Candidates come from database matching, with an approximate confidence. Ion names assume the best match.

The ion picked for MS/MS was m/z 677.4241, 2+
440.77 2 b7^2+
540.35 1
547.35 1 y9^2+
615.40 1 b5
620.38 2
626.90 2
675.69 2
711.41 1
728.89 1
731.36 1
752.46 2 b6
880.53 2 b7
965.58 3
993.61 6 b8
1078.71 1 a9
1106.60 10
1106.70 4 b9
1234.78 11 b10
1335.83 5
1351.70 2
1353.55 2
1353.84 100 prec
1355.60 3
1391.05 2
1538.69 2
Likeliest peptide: FLVVRHQLLKT
Reliability: 99%
Modifications: none
Precursor error: +3.3 ppm
Intensity explained: 78%
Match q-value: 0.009
Protein: Cytochrome c oxidase subunit 7C, mitochondrial (COX7C, P15954)
Position in protein: 53-63
Protein's organism: Homo sapiens
Order not shown by the fragments: F1-L2, V3-R5

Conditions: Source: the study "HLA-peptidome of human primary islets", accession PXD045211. The sample material stems from Homo sapiens. Take into account that no protease digestion was applied to these peptides. Instrument of acquisition: timsTOF SCP.